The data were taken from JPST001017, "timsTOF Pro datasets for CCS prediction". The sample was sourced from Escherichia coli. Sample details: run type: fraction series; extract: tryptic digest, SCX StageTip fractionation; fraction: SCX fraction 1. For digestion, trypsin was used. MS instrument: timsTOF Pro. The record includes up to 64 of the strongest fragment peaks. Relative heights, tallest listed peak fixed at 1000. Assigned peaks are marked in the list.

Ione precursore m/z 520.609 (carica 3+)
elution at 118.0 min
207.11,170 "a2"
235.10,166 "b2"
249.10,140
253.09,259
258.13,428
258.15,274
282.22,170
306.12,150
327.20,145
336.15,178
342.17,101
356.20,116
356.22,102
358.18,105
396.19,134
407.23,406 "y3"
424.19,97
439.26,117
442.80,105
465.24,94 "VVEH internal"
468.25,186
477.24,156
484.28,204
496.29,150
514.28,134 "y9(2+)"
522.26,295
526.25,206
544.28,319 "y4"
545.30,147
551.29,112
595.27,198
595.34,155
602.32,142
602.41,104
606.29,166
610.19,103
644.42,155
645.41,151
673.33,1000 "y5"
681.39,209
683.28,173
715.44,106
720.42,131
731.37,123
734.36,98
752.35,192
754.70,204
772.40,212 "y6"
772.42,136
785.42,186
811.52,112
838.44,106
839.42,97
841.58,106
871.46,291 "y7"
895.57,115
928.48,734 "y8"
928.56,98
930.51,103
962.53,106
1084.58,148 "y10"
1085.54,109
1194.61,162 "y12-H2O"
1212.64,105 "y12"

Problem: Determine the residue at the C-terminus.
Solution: Lysine, written K.

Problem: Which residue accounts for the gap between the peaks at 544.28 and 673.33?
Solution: The gap is 129.05, which matches glutamate (E), residue mass 129.04.

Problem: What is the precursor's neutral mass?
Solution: 1558.805 Da = 3 × (m/z − 1.00728).

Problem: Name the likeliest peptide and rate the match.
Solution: FSLGAGVGVVEHPYK (confidence 90%)